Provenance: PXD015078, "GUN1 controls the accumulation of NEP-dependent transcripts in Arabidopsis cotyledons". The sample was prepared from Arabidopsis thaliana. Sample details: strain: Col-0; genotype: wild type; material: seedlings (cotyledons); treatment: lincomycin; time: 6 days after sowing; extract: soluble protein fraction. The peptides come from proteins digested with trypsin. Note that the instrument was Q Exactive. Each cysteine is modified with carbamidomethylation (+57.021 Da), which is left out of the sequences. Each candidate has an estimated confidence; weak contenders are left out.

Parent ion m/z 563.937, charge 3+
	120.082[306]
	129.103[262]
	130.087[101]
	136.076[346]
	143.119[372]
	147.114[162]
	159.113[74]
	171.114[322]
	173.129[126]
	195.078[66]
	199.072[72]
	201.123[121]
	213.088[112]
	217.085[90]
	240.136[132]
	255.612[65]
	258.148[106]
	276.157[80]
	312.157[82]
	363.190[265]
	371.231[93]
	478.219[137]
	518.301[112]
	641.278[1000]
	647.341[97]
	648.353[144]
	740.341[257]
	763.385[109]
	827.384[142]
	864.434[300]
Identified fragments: 147.114: y1 +K; 276.157: y2 +E; 363.190: y3 +S; 478.219: y4 +D; 641.278: y5 +Y; 827.384: y7 +SV; 258.148: b2 +KE; 371.231: b3 +L; 518.301: b4 +F; 647.341: b5 +E; 129.103: y1-H2O; 130.087: y1-NH3; 240.136: b2-H2O; 199.072: TD-H2O internal; 217.085: TD internal; 120.082: imm(F); 136.076: imm(Y)
Proposed sequence: KELFETDSVYDSEK
Confidence: very strong, 99%
PTMs: none
Monoisotopic mass: 1688.7781 Da
Intensity explained: 62%
Cleavages seen: 10 of 13
Order not fixed by the main ion series: K1-E2, T6-D7, S8-V9